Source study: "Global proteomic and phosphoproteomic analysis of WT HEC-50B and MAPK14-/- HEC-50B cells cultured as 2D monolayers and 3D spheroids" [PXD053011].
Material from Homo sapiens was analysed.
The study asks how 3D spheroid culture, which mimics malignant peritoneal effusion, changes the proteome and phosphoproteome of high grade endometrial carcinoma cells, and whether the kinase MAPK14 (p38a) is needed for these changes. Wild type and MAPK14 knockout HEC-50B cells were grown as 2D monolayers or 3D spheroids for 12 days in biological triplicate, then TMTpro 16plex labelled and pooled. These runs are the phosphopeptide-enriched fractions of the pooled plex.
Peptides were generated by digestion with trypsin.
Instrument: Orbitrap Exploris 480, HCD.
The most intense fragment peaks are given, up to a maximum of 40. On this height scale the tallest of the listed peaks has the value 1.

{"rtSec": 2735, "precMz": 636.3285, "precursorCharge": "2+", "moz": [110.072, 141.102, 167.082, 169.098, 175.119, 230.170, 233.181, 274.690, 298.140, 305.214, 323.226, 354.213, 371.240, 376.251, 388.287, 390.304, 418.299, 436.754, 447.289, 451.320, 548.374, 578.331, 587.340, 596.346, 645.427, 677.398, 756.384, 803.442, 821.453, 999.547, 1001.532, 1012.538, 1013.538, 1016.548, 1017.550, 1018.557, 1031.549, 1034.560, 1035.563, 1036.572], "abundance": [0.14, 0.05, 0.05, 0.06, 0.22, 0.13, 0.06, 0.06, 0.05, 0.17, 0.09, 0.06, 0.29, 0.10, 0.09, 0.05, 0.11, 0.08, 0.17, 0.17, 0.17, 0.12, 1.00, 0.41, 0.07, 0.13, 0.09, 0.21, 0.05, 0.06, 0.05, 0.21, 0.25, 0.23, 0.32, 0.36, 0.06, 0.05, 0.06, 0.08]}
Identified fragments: 587.34 parent-H3PO4++ | 596.35 y6-H3PO4 | 371.24 y3 | 175.12 y1 | 803.44 b5-H3PO4 | 305.21 tag ion | 677.40 b3 | 578.33 b2 | 418.30 b1 | 756.38 y7-H3PO4 | 354.21 y3-NH3 | 390.30 a1
Proposed sequence: (+304.21)-LC(+57.02)VGS(+79.97)PVR
Match confidence: 98%
Chemical formula: C45[13C]7H92N13[15N]2O17PS
Mass error: -0.4 ppm
Explained intensity: 46%
Source protein: E3 ubiquitin-protein ligase HUWE1 (HUWE1, Q7Z6Z7)
Protein's organism: Homo sapiens
Neutral mass: 1270.642 Da